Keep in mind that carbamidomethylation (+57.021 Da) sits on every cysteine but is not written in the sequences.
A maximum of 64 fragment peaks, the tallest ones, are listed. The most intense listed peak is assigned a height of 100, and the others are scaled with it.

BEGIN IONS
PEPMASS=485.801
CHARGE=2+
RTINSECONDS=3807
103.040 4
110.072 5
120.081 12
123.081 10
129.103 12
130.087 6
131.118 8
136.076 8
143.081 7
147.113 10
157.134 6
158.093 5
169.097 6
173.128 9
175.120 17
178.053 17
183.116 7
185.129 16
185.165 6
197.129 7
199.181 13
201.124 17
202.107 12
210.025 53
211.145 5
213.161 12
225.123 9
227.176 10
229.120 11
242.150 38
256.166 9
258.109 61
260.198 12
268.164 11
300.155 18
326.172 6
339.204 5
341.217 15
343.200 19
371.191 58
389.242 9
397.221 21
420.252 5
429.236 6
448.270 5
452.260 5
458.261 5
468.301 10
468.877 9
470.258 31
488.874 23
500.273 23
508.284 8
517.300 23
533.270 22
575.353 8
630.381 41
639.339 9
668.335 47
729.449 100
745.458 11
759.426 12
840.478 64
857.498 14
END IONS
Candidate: IQVIQELK (confidence 99%)
Mods: none
Molecular formula: C44H79N11O13
Theoretical neutral mass: 969.5859 Da
Explained intensity: 43%
Bonds covered: 7 of 7
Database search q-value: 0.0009
Peak annotations: 147.113: y_1+, 260.198: y_2+, 389.242: y_3+, 517.300: y_4+, 630.381: y_5+, 729.449: y_6+, 857.498: y_7+, 242.150: b_2+, 341.217: b_3+, 129.103: y_1-H2O+, 130.087: y_1-NH3+, 500.273: y_4-NH3+, 840.478: y_7-NH3+, 420.252: y_7-H2O++, 225.123: b_2-NH3+, 371.191: internal IQE, 470.258: internal VIQE

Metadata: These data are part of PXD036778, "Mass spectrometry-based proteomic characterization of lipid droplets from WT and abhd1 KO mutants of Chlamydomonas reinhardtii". The sample was obtained from Chlamydomonas reinhardtii. Lipid droplets were isolated from nitrogen-starved Chlamydomonas reinhardtii wild type and two abhd1 insertional knockout mutants. Label-free proteomics compares the LD protein composition between the mutants and wild type, with three replicates each. Experimental condition: material: isolated lipid droplets; treatment: nitrogen starvation; genotype: abhd1-2 knockout. The proteins had been digested by trypsin. These spectra were measured on Q Exactive HF.